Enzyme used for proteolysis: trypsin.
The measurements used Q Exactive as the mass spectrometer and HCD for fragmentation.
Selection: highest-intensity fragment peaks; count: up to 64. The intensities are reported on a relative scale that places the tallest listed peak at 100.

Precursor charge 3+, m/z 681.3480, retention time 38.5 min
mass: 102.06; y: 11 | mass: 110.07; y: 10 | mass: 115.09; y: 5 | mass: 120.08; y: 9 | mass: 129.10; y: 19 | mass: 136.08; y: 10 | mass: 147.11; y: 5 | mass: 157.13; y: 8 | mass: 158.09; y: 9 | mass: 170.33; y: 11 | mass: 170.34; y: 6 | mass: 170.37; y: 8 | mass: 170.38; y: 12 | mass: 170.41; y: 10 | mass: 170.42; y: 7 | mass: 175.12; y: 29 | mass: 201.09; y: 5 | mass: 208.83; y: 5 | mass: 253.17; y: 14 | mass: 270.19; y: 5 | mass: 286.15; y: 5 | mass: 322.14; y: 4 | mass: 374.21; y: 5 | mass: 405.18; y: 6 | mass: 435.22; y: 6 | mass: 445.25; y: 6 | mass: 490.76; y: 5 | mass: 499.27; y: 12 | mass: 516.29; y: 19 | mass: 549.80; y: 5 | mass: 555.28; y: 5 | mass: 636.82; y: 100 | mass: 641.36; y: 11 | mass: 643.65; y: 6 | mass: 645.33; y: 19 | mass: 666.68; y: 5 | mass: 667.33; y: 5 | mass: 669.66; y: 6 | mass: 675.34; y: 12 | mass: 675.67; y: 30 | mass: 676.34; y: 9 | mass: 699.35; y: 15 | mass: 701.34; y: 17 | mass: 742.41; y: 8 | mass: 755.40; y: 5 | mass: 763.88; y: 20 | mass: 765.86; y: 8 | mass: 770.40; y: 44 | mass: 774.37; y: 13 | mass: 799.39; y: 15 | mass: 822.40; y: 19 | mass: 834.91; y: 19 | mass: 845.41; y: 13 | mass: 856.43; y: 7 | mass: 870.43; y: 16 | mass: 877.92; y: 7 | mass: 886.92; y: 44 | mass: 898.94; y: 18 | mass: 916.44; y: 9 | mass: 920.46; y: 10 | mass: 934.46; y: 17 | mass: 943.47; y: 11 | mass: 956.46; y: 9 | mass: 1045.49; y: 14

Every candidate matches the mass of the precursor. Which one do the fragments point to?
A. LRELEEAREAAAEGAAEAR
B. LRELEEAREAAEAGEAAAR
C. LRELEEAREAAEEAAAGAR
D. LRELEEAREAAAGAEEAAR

C; LRELEEAREAAEEAAAGAR. Matched b and y fragment ions: 16 for A, 18 for B, 25 for C and 16 for D.

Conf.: 99%
Peak identities: 102.06 -> E immonium, 158.09 -> y1-NH3, 175.12 -> y1, 201.09 -> int(EA), 253.17 -> b2-NH3, 270.19 -> b2, 286.15 -> y3-NH3, 374.21 -> y4, 445.25 -> y5, 490.76 -> b8-NH3^2+, 499.27 -> b8^2+, 516.29 -> y6, 555.28 -> b9-NH3^2+, 636.82 -> y13^2+, 641.36 -> b5, 643.65 -> y18^3+, 645.33 -> y7, 675.34 -> precursor-H2O^3+, 675.67 -> precursor-NH3^3+, 699.35 -> b12^2+, 701.34 -> y14^2+, 742.41 -> a6, 763.88 -> b13^2+, 765.86 -> y15^2+, 770.40 -> b6, 774.37 -> y8, 799.39 -> b14^2+, 822.40 -> y16^2+, 834.91 -> b15^2+, 845.41 -> y9, 870.43 -> b16^2+, 877.92 -> y17-H2O^2+, 886.92 -> y17^2+, 898.94 -> b17^2+, 916.44 -> y10, 934.46 -> b18^2+, 956.46 -> y18-NH3^2+, 1045.49 -> y11